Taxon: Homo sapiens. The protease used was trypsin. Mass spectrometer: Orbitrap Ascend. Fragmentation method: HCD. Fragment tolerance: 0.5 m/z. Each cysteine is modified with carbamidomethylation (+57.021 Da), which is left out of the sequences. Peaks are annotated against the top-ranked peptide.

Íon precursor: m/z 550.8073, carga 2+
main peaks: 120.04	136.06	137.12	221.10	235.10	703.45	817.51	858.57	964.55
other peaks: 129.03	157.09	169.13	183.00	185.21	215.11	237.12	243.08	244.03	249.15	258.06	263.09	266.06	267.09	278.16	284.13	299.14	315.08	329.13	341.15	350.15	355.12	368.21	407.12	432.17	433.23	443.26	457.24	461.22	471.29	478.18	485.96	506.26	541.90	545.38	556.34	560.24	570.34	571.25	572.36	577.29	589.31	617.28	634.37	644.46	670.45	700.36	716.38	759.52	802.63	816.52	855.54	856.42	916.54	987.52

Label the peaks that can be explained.
120.04	imm F
157.09	a2
185.21	y1 or b2
457.24	y4
541.90	precursor-H2O 2+
545.38	b5
556.34	y5
644.46	b6
703.45	y6
916.54	y8 or b9

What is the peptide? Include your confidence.
AINVFVSANR[Label:13C(6)15N(4)]
Confidence in the match: probable, 95%

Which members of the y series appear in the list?
y4, y5 and y6.